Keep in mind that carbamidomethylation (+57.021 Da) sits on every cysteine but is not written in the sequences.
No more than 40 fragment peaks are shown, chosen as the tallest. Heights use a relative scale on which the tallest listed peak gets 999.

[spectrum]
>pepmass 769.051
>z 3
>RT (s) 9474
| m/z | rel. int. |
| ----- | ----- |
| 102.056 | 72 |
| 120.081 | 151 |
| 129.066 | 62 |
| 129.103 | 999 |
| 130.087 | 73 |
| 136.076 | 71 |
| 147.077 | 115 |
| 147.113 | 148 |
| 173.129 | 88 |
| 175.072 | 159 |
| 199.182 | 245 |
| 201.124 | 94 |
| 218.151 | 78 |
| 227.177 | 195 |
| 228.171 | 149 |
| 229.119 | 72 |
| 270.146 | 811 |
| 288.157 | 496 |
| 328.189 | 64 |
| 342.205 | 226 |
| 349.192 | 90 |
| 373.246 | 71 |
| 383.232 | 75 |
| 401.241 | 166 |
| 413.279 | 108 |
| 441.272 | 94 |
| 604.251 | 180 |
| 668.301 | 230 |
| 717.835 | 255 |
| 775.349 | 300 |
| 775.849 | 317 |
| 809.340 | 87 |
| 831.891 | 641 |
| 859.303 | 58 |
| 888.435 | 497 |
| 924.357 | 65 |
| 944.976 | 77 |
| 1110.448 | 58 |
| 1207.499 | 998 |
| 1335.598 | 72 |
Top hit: [Carbamyl]-AKSSILLDVKPWDDETDMAK (prob. 0.90)
Modifications: carbamylation on the N-terminus; Elemental formula: C100H161N25O35S; Backbone bonds with an ion: 13 of 19; Species: Homo sapiens; Residues whose order the peaks leave open: A1-S4, D14-D17
Annotation: 147.113 [y1] | 218.151 [y2] | 349.192 [y3] | 809.340 [y7] | 924.357 [y8] | 1110.448 [y9] | 1207.499 [y10] | 604.251 [y10 2+] | 1335.598 [y11] | 668.301 [y11 2+] | 717.835 [y12 2+] | 775.349 [y13 2+] | 831.891 [y14 2+] | 888.435 [y15 2+] | 944.976 [y16 2+] | 129.103 [y1-H2O] | 130.087 [y1-NH3] | 201.124 [y2-NH3] | 147.077 [int. SS-CO] | 175.072 [int. SS] | 199.182 [int. IL-CO] | 227.177 [int. IL] | 228.171 [int. VK] | 229.119 [int. LD] | 270.146 [int. SSI-H2O] | 288.157 [int. SSI] | 328.189 [int. LDV] | 342.205 [int. LLD] | 401.241 [int. SSIL] | 441.272 [int. LLDV] | 102.056 [Imm-E] | 775.849 [y13 2+ 13C]

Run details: In terms of species, the sample is from Homo sapiens. Experimental condition: method: Q Exactive, LC-MS/MS. Ions fragmented via HCD.